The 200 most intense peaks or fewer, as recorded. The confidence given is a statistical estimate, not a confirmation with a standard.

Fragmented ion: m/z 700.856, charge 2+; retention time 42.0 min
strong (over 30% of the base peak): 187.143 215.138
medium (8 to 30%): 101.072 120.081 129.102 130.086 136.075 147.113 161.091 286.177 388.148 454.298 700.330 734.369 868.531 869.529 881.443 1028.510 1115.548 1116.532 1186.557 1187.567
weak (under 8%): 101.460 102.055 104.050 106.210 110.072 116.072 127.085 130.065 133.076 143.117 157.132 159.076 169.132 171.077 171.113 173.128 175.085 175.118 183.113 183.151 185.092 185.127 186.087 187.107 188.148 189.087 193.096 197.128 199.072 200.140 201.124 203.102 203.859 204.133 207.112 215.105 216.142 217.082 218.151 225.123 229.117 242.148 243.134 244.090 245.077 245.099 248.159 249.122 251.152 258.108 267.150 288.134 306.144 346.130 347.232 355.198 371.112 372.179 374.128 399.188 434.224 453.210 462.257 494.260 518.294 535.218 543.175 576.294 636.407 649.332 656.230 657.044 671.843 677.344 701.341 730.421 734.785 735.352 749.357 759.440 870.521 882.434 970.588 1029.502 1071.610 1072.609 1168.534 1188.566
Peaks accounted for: y(1) 147.11, y(2) 248.16, y(3) 347.23, y(4) 462.26, y(5) 576.29, y(6) 677.34, y(7) 734.37, y(8) 881.44, y(9) 1028.51, y(10) 1115.55, y(11) 1186.56, b(2) 215.14, b(3) 286.18, y(1)-H2O 129.10, y(1)-NH3 130.09, b(2)-H2O 197.13, b(4)-H2O 355.20, b(6)-H2O 649.33, a(2) 187.14, AS internal 159.08, VT-CO internal 173.13, VT-H2O internal 183.11, IA internal 185.13, VT internal 201.12, ASF-H2O internal 288.13, ASF internal 306.14, GTND internal 388.15, immonium F 120.08, a(2) isotope 188.15, b(2) isotope 216.14, y(11) isotope 1187.57, y(11) 2nd isotope 1188.57
Candidates: {"TIASFFGTNDVTK": "almost certain"}
Chemical formula: C63H97N15O21
Theoretical neutral mass: 1399.6983 Da
Bond coverage: 11 of 12
Taxon: Bacillus subtilis
Residues whose order the peaks leave open: T1-I2

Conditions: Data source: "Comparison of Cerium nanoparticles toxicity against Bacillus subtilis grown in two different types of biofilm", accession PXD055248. The sample under study is from Bacillus subtilis. Recorded for this sample: strain: NCIB3610. Proteins were digested with trypsin. Mass spectrometer: Q Exactive.